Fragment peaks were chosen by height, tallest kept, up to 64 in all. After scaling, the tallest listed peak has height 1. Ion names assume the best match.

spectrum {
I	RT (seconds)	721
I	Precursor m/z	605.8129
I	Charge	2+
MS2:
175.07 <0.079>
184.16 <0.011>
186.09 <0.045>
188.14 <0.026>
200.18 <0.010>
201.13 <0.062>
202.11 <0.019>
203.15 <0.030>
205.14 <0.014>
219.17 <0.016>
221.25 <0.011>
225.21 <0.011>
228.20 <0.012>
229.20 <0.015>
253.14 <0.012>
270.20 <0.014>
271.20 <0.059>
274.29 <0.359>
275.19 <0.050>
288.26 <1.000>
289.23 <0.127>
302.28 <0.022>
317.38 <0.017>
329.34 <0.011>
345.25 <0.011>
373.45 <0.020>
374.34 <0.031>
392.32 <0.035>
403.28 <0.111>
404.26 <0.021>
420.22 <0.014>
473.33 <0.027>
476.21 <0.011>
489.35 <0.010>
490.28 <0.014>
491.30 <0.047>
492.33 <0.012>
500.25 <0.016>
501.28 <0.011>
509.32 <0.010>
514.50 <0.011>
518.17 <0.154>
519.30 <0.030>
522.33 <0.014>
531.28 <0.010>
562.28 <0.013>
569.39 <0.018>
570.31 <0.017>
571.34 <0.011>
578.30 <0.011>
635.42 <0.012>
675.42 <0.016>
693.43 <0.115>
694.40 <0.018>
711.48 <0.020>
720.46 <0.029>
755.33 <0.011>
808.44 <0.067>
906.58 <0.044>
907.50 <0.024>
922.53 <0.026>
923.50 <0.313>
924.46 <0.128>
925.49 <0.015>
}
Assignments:
mz,ion
175.07,y1
271.20,y2-NH3
288.26,y2
392.32,b1
403.28,y3
404.26,y3 M+1
473.33,b2-H2O
491.30,b2
492.33,b2 M+1
518.17,y4
519.30,y4 M+1
693.43,b4
694.40,b4 M+1
720.46,y6
808.44,b5
906.58,b6-NH3
907.50,b6-NH3 M+1
923.50,b6
924.46,b6 M+1
Assignment: (itraq8)-SVSDN(deam)DIR
Assignment confidence: 99%
Calculated monoisotopic mass: 1209.6144 Da
Share of listed intensity explained: 65%

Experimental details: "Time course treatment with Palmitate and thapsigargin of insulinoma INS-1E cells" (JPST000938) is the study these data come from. Sample from Rattus rattus. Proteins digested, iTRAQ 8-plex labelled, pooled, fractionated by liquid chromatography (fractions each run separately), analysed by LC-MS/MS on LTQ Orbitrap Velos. Recorded for this sample: material: INS-1E insulinoma cells; strain: INS-1E. Proteolysis: trypsin. Instrument = LTQ Orbitrap Velos; fragmentation = CID. Fragments were measured at unit resolution, so match them within 0.5 m/z.